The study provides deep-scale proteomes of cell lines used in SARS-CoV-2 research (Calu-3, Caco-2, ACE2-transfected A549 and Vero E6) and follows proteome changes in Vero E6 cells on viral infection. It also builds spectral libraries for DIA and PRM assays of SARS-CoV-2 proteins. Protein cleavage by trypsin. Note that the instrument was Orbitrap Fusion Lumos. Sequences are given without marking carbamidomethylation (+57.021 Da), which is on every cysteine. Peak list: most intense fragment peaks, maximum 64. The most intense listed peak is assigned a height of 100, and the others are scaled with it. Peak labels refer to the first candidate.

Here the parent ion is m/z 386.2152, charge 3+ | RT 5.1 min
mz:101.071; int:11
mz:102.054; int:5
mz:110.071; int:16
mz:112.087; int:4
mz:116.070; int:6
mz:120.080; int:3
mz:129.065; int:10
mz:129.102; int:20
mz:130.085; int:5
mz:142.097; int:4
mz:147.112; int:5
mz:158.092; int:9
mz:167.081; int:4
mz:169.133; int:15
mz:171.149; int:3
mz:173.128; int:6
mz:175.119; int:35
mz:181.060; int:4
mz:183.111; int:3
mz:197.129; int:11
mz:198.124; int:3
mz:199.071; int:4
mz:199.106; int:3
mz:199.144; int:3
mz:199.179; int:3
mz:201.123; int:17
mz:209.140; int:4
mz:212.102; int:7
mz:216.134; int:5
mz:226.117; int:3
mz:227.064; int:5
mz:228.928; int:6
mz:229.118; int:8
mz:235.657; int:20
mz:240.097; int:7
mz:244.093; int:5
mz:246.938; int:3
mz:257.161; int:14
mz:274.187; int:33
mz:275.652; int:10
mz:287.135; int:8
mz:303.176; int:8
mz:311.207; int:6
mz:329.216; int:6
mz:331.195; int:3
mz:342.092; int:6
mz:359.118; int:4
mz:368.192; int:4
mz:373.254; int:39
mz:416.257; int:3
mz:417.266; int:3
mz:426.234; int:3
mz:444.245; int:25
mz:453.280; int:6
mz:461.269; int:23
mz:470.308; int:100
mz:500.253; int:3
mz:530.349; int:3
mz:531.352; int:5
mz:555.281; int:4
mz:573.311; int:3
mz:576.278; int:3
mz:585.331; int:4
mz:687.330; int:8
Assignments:
mz,ion
175.119,y(1)+ +R
274.187,y(2)+ +V
373.254,y(3)+ +V
470.308,y(4)+ +P
235.657,y(4)++
585.331,y(5)+ +D
216.134,b(2)+ +KS
329.216,b(3)+ +L
444.245,b(4)+ +D
687.330,b(6)+ +QD
158.092,y(1)-NH3+
257.161,y(2)-NH3+
453.280,y(4)-NH3+
198.124,b(2)-H2O+
199.106,b(2)-NH3+
311.207,b(3)-H2O+
426.234,b(4)-H2O+
555.281,b(5)-NH3+
169.133,internal PV-CO
171.149,internal VV-CO
173.128,internal SL-CO
183.111,internal SL-H2O
197.129,internal PV
199.144,internal VV
201.123,internal SL
229.118,internal LD
244.093,internal DQ
359.118,internal DQD
101.071,immonium Q
112.087,immonium R-NH3
Rank 1: KSLDQDPVVR - 0.99
Modified residues: none | Matched intensity: 67% | Bonds covered: 8 of 9 | Precursor neutral mass: 1155.624 Da